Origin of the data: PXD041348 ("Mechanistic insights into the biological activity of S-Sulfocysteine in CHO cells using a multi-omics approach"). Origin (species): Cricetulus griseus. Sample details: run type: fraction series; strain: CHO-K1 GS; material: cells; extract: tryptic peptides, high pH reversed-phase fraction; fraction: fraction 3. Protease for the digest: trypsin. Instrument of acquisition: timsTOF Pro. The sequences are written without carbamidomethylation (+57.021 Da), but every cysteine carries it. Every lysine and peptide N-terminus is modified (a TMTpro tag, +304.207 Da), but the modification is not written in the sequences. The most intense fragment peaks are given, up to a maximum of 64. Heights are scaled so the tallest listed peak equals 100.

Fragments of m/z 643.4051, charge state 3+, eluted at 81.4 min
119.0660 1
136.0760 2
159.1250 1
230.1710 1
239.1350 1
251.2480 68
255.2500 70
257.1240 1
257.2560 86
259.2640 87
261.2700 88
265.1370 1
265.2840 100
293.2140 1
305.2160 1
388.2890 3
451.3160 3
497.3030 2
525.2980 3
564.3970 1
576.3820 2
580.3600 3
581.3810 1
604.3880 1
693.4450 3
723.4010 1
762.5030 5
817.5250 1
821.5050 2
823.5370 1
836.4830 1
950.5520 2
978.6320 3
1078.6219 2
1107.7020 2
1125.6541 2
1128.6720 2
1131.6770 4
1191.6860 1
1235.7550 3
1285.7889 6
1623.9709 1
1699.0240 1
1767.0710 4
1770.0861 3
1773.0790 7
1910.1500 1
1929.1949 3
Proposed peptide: KLQEQLEK
Reliability: 90%
Mods: only the fixed ones
Chemical formula: C68[13C]21H153N15[15N]6O24
Error: +0.6 ppm
Order taken from the database: L2-Q3
Identified fragments:
b5	1235.76
y1	451.32
y3	693.45
y2	580.36
y4	821.51
b4	1107.70
y5	950.55
intact tag	305.22
y7	1191.69